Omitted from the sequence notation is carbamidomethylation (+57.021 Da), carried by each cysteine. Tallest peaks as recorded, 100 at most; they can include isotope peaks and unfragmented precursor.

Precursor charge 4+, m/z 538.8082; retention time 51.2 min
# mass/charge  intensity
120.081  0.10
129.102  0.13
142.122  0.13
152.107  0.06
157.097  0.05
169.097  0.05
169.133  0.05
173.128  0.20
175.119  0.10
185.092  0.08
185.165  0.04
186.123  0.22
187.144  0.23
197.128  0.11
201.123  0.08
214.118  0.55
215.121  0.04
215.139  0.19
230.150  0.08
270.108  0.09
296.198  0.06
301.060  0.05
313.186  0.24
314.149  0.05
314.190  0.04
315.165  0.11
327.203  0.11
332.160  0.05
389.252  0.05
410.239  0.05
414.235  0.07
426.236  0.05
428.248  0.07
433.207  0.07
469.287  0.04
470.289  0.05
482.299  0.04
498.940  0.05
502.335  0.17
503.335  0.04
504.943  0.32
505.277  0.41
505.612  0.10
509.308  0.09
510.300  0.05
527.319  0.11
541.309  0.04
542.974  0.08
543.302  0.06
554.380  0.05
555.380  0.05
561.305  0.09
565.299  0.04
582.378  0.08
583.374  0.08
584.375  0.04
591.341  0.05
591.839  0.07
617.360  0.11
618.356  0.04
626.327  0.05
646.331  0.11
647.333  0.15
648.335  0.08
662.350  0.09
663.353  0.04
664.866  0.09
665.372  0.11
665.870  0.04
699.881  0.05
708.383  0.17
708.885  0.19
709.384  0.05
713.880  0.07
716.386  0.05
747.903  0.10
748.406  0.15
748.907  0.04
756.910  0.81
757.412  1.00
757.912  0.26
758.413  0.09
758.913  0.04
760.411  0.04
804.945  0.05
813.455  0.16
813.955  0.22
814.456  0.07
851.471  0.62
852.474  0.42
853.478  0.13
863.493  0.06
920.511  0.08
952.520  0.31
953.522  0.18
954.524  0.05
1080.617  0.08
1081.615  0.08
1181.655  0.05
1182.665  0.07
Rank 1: LTVNVLPSFTKTPHDITIR (prob. 99%)
Elemental formula: C98H162N26O28 | Calculated mass: 2151.2052 Da | Share of listed intensity explained: 83% | Cleavages seen: 14 of 18 | Source protein: Leucine-rich repeats and immunoglobulin-like domains protein 1 (LRIG1, Q96JA1) | Location: 593-611 | Organism: Homo sapiens | Observed mass: 2151.204 Da | Order not shown by the fragments: L1-T2, V3-N4, P13-H14, T17-I18
Fragment ions:
120.08,Imm-F
157.10,internal-PS-CO
173.13,internal-TV-CO
175.12,y1
185.09,internal-PS
186.12,y3-H2O 2+
187.14,a2
197.13,b2-H2O
201.12,internal-TV
214.12,internal-VN
215.12,internal-VN isotope
215.14,b2
230.15,internal-TK
296.20,b3-H2O
313.19,internal-VNV
314.15,internal-PSF-H2O
314.19,internal-VNV isotope
315.17,internal-TVN
327.20,internal-NVL
332.16,internal-PSF
389.25,y3
410.24,b4-H2O
414.24,internal-TVNV
426.24,y7 2+
428.25,b4
433.21,internal-PSFT
502.34,y4
503.34,y4 isotope
504.94,y13 3+
505.28,y13 3+ isotope
505.61,y13 3+ 2nd isotope
509.31,b5-H2O
527.32,b5
561.31,internal-PSFTK
591.34,y10 2+
591.84,y10 2+ isotope
617.36,y5
662.35,internal-PSFTKT
663.35,internal-PSFTKT isotope
664.87,y11 2+
665.37,y11 2+ isotope
665.87,y11 2+ 2nd isotope
708.38,y12 2+
708.89,y12 2+ isotope
709.38,y12 2+ 2nd isotope
747.90,y13-H2O 2+
748.41,y13-NH3 2+
748.91,y13-NH3 2+ isotope
756.91,y13 2+
757.41,y13 2+ isotope
757.91,y13 2+ 2nd isotope
758.41,y13 2+ 3rd isotope
804.95,y14-NH3 2+
813.46,y14 2+
813.96,y14 2+ isotope
814.46,y14 2+ 2nd isotope
851.47,y7
852.47,y7 isotope
853.48,y7 2nd isotope
952.52,y8
953.52,y8 isotope
954.52,y8 2nd isotope
1080.62,y9
1081.62,y9 isotope
1181.66,y10
1182.67,y10 isotope

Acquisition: The sample derives from Homo sapiens. The digesting enzyme was trypsin. The fragmentation method was HCD.